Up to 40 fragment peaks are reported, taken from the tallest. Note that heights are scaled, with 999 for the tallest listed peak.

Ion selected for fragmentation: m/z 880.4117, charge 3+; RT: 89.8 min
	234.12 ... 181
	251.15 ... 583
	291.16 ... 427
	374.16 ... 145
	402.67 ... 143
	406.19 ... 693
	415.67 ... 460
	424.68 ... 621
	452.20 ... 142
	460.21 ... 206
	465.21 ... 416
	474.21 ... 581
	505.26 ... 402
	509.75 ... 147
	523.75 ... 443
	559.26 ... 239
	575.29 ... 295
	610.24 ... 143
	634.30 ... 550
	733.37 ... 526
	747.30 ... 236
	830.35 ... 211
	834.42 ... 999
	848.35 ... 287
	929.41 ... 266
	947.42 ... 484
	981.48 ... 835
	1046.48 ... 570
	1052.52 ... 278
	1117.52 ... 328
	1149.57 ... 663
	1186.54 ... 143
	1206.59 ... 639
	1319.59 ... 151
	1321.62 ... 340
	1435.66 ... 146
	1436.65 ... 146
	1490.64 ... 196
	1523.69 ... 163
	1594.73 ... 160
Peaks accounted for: 291.16 = y3 +GSK, 406.19 = y4 +D, 505.26 = y5 +V, 634.30 = y6 +E, 733.37 = y7 +V, 834.42 = y8 +T, 981.48 = y9 +F, 1052.52 = y10 +A, 1149.57 = y11 +P, 575.29 = y11(2+), 1206.59 = y12 +G, 1321.62 = y13 +N[Deamidated], 1435.66 = y14 +N, 251.15 = b2 +LH, 610.24 = b5 +DED, 747.30 = b6 +H, 374.16 = b6(2+), 848.35 = b7 +T, 424.68 = b7(2+), 947.42 = b8 +V, 474.21 = b8(2+), 1046.48 = b9 +V, 523.75 = b9(2+), 1117.52 = b10 +A, 559.26 = b10(2+), 1490.64 = b14, 415.67 = b7-18(2+), 929.41 = b8-18, 465.21 = b8-18(2+), 1186.54 = b11-18, 1436.65 = y14 iso1
Peptide matches:
* LHDEDHTVVASNN[Deamidated]GPAFTVEVDGSK [0.95]
Chemical formula: C112H171N31O43 | Calculated monoisotopic mass: 2638.2147 Da | Mass error: -0.5 ppm | Share of listed intensity explained: 90% | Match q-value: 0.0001 | Neutral mass: 2638.213 Da

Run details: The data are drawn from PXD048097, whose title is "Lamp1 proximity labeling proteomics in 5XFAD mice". Sample from Mus musculus. Experimental condition: treatment: proximity labeling with Lamp1 bait. The protease used was trypsin. The instrument in this experiment was Q Exactive; ions were fragmented by HCD.